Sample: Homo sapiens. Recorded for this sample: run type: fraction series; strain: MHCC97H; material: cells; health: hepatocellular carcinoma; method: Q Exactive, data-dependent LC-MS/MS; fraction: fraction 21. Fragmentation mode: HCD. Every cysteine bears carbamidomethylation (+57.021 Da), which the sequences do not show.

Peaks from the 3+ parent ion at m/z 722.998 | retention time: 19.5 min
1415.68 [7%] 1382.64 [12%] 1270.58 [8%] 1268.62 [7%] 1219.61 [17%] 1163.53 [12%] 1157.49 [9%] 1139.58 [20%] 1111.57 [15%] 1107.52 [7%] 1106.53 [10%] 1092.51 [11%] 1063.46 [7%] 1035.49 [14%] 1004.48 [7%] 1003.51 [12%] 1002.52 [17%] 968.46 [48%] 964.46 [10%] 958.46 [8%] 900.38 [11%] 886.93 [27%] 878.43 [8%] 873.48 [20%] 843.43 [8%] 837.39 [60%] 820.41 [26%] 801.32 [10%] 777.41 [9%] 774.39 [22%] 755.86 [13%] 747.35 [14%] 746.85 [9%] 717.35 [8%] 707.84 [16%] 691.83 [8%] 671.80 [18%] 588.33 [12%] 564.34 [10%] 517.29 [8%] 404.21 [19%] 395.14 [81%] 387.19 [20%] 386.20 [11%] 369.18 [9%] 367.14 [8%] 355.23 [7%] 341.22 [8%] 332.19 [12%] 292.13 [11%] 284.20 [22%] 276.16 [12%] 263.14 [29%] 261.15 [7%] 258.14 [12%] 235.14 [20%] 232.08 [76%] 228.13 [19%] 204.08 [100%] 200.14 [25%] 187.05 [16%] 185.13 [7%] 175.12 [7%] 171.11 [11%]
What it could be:
* CAYVYQNEHEVGEAIQEK | very high
Modifications: only the fixed ones
Molecular formula: C93H139N25O33S
Bonds covered: 14 of 17
Protein match: Aldo-keto reductase family 1 member B10 (AKR1B10, O60218)
Organism: Homo sapiens
Measured neutral mass: 2165.972 Da
Order not fixed by the main ion series: C1-A2, G12-E13, E17-K18
Explained peaks:
1415.68 [7%](n/a) 1382.64 [12%](y_12) 1270.58 [8%](n/a) 1268.62 [7%](y_11) 1219.61 [17%](n/a) 1163.53 [12%](n/a) 1157.49 [9%](n/a) 1139.58 [20%](y_10) 1111.57 [15%](n/a) 1107.52 [7%](n/a) 1106.53 [10%](n/a) 1092.51 [11%](n/a) 1063.46 [7%](n/a) 1035.49 [14%](n/a) 1004.48 [7%](n/a) 1003.51 [12%](n/a) 1002.52 [17%](y_9) 968.46 [48%](y_16 2+) 964.46 [10%](n/a) 958.46 [8%](n/a) 900.38 [11%](n/a) 886.93 [27%](y_15 2+) 878.43 [8%](y_15-NH3 2+) 873.48 [20%](y_8) 843.43 [8%](n/a) 837.39 [60%](y_14 2+) 820.41 [26%](n/a) 801.32 [10%](n/a) 777.41 [9%](n/a) 774.39 [22%](y_7) 755.86 [13%](y_13 2+) 747.35 [14%](y_13-NH3 2+) 746.85 [9%](y_13-H2O 2+) 717.35 [8%](n/a) 707.84 [16%](n/a) 691.83 [8%](y_12 2+) 671.80 [18%](n/a) 588.33 [12%](y_5) 564.34 [10%](n/a) 517.29 [8%](y_4) 404.21 [19%](y_3) 395.14 [81%](b_3) 387.19 [20%](y_3-NH3) 386.20 [11%](y_3-H2O) 369.18 [9%](n/a) 367.14 [8%](a_3) 355.23 [7%](n/a) 341.22 [8%](n/a) 332.19 [12%](n/a) 292.13 [11%](internal YQ) 284.20 [22%](n/a) 276.16 [12%](y_2) 263.14 [29%](internal YV) 261.15 [7%](n/a) 258.14 [12%](y_2-H2O) 235.14 [20%](internal YV-CO) 232.08 [76%](b_2) 228.13 [19%](n/a) 204.08 [100%](a_2) 200.14 [25%](n/a) 187.05 [16%](n/a) 185.13 [7%](internal AI) 175.12 [7%](n/a) 171.11 [11%](n/a)